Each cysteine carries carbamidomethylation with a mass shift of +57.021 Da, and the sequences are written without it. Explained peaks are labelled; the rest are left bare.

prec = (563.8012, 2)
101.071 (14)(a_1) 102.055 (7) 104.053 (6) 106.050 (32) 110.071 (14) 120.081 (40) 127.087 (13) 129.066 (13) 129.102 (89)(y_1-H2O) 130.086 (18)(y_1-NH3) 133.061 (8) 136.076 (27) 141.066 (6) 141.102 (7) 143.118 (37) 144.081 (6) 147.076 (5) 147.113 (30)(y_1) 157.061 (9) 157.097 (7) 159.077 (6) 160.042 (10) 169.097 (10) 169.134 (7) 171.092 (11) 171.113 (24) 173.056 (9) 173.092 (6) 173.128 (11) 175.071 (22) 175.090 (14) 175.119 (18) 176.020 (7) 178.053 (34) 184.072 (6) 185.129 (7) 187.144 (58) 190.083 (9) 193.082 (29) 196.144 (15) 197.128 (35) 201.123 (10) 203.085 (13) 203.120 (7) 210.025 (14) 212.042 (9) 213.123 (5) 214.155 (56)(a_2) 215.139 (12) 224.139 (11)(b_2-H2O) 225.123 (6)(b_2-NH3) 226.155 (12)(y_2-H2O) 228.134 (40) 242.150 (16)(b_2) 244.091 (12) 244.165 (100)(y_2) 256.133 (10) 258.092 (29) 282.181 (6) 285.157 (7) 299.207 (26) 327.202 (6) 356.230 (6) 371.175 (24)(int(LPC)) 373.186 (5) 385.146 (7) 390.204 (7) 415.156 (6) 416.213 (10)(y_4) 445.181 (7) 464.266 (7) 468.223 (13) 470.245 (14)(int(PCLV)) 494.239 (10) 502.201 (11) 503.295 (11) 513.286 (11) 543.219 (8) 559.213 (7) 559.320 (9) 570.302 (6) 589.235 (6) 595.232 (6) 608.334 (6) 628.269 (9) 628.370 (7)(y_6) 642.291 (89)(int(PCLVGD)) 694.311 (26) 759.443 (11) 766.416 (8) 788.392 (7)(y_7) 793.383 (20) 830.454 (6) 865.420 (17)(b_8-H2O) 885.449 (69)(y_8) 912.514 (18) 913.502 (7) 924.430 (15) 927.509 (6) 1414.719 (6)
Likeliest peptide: QLPCLVGDPK
How sure: very strong, 99%
Elemental formula: C49H83N13O15S
Precursor error: +2.3 ppm
Explained intensity: 36%
Bond coverage: 6 of 9
From protein: Steroid 17-alpha-hydroxylase/17,20 lyase (Cyp17a1, P27786)
Residues: 471-480
Organism: Mus musculus
Neutral mass: 1125.588 Da
Order not fixed by the main ion series: Q1-L2, L5-V6, G7-D8

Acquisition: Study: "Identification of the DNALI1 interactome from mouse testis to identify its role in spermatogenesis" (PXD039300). Taxon: Mus musculus. Recorded for this sample: material: testis; genotype: Dnali1 knockout; treatment: anti-DNALI1 immunoprecipitation; extract: anti-DNALI1 immunoprecipitate; method: Orbitrap Fusion HCD DDA. Protease used: trypsin. Fragment peaks have been charge-reduced to 1+ wherever their charge could be determined.